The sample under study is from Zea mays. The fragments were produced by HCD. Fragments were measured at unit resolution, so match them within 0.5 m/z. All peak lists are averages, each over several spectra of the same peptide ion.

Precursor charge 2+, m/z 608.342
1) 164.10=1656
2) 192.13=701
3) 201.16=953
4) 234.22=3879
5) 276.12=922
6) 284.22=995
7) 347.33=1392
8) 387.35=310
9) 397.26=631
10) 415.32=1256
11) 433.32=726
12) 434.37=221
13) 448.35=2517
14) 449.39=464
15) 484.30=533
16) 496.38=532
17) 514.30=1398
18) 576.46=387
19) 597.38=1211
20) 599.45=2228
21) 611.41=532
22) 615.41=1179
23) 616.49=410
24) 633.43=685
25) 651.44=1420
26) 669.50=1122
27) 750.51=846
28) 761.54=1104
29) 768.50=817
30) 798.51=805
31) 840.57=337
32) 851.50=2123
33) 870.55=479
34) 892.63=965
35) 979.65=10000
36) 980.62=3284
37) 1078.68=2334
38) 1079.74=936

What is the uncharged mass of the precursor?
Neutral mass = 2 × (m/z − 1.00728) = 1214.669 Da.

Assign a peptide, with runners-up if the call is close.
HVSMITVTLSK (0.99)

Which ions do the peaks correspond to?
{"234.22": "y2", "347.33": "y3", "448.35": "y4", "449.39": "y4 isotope", "599.45": "parent-H2O(2+)", "651.44": "b6-H2O", "669.50": "b6", "750.51": "b7-H2O", "761.54": "y7", "768.50": "b7", "851.50": "b8-H2O", "892.63": "y8", "979.65": "y9", "980.62": "y9 isotope", "1078.68": "y10", "1079.74": "y10 isotope"}